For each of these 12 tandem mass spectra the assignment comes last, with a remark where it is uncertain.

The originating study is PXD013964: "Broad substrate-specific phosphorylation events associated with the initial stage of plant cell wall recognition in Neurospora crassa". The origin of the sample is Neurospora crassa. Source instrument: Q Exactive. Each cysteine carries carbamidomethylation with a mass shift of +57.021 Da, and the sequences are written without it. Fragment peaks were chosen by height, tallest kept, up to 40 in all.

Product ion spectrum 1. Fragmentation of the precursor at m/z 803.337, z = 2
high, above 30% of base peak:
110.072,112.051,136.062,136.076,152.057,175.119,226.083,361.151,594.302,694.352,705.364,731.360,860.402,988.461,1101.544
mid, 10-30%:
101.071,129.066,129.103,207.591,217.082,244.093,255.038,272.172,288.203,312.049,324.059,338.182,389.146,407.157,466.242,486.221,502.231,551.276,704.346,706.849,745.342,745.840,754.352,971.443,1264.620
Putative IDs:
1) SSS[+79.9663]YLQEHQQYR (0.40)
2) S[+79.9663]SSYLQEHQQYR (0.30)
3) SS[+79.9663]SYLQEHQQYR (0.25)
Same sequence; the site is what is uncertain.
Marked peaks, assuming the first:
175.119,y1
338.182,y2
466.242,y3
594.302,y4
731.360,y5
860.402,y6
988.461,y7
1101.544,y8
551.276,y8++
1264.620,y9
971.443,y7-NH3
486.221,y7-NH3++
244.093,b3-H3PO4
324.059,b3-H2O
407.157,b4-H3PO4
754.352,precursor-H3PO4++
255.038,int SS[+79.9663]
101.071,Imm-Q
110.072,Imm-H
136.076,Imm-Y

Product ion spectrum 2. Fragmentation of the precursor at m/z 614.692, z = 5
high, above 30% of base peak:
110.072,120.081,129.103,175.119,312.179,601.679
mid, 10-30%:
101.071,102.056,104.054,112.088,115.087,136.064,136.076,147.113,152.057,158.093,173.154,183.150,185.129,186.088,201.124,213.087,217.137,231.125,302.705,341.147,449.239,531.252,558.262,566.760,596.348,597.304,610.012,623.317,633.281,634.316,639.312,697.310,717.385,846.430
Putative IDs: unidentified

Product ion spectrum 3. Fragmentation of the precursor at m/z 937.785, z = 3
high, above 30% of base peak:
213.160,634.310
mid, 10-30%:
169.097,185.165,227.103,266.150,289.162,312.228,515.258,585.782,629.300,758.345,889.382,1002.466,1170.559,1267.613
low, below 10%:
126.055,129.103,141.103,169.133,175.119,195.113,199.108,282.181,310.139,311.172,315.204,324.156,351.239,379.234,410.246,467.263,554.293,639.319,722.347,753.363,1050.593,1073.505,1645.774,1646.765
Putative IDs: no confident match

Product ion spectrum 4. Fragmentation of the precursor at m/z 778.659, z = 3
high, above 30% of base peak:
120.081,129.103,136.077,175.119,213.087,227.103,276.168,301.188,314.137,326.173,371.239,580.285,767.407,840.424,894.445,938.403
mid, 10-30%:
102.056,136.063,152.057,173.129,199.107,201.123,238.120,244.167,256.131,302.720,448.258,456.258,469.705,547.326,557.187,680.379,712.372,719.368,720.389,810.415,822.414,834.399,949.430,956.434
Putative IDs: not identified

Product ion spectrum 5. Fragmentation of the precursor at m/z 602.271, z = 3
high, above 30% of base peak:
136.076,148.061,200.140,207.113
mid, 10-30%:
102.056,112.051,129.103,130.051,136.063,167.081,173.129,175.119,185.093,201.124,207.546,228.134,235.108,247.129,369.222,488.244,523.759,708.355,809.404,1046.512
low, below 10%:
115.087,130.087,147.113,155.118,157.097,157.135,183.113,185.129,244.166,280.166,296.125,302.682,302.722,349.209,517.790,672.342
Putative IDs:
1) AYEPSLAS[+79.9663]PTSGSQTTK (0.98)
Marked peaks:
147.113,y1
349.209,y3
708.355,y7
809.404,y8
235.108,b2
129.103,y1-H2O
130.087,y1-NH3
488.244,y10-H3PO4++
1046.512,y11-H3PO4
523.759,y11-H3PO4++
672.342,y14-H3PO4++
207.113,a2
157.097,int PS-CO
157.135,int LA-CO
167.081,int PS-H2O
173.129,int SL-CO
183.113,int SL-H2O
185.093,int PS
185.129,int LA
201.124,int SL
102.056,Imm-E
136.076,Imm-Y

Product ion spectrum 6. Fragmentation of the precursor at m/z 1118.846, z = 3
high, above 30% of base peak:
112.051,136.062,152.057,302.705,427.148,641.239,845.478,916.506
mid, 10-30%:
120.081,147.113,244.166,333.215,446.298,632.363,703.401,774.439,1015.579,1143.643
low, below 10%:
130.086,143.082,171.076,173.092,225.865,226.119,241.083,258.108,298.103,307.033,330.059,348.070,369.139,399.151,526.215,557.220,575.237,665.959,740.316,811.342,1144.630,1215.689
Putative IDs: no reliable match

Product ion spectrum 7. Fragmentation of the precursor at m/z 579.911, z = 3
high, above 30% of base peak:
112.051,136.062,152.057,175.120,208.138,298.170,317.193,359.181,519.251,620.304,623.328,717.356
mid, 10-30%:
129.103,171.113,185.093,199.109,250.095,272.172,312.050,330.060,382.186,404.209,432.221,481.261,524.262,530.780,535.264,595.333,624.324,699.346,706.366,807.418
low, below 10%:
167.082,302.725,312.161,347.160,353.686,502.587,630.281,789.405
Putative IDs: no confident match

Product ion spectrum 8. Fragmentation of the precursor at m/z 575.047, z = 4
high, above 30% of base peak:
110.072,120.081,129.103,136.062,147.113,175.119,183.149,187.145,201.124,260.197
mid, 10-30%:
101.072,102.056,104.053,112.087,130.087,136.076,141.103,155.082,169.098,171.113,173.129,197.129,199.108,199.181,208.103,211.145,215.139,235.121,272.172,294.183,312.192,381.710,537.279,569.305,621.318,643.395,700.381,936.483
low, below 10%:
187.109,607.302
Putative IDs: unknown

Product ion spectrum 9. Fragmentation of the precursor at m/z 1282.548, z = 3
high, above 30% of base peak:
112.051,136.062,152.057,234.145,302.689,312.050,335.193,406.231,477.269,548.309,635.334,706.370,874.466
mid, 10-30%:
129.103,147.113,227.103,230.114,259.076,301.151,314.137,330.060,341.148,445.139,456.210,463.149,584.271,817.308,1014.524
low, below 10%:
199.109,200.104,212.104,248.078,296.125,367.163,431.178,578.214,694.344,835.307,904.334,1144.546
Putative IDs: unknown

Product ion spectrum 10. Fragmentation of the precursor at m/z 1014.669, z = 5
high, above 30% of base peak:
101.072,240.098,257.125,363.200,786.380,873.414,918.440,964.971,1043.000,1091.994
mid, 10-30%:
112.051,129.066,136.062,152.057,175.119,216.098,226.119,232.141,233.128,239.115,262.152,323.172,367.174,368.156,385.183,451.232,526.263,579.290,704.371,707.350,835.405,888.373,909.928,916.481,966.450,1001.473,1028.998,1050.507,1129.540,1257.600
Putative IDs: unassigned

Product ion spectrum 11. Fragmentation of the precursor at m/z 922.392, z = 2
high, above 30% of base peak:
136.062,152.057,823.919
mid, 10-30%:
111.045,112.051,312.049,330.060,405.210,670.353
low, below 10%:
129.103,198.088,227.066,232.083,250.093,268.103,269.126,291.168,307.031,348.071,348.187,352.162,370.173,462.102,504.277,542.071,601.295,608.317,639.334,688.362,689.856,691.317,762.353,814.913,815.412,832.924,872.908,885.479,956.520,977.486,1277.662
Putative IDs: no peptide assigned

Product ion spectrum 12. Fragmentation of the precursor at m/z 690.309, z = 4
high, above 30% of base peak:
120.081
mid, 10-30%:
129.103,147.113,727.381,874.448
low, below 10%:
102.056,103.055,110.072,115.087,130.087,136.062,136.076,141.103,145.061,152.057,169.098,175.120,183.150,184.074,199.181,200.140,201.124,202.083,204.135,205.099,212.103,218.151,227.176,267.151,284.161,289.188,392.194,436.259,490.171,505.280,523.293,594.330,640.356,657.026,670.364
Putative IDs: unidentified